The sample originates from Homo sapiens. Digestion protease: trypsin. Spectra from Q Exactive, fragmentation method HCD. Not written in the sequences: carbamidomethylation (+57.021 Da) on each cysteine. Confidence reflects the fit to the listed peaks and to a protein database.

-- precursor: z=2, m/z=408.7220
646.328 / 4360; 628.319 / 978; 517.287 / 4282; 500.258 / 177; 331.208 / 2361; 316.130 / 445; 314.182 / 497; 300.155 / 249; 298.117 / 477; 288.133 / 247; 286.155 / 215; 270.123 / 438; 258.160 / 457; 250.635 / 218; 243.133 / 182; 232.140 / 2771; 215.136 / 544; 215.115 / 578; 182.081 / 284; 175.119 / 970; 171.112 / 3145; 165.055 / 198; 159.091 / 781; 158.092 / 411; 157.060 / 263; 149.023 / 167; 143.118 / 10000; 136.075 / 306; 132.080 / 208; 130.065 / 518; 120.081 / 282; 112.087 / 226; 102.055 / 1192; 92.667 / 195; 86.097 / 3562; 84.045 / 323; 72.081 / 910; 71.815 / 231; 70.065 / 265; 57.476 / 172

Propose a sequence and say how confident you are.
GLEWVGR
Probability correct: 99%

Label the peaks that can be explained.
y1 (175.119), y2 (232.140), y3 (331.208), y4 (517.287), y5 (646.328), b2 (171.112), b3 (300.155), y1-NH3 (158.092), y2-NH3 (215.115), y3-NH3 (314.182), y4-NH3 (500.258), y4-NH3 2+ (250.635), y5-H2O (628.319), a2 (143.118), int. LE (243.133), int. WV-CO (258.160), int. WV (286.155), int. EW-CO (288.133), int. EW-H2O (298.117), int. EW (316.130), Imm-V (72.081), Imm-E-H2O (84.045), Imm-L/I (86.097), Imm-E (102.055), Imm-R-NH3 (112.087), Imm-W (159.091)

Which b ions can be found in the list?
b2 and b3.

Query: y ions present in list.
y1, y2, y3, y4 and y5.

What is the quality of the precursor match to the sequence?
theoretical_mz=408.7218; error=+0.6 ppm.

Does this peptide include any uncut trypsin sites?
No.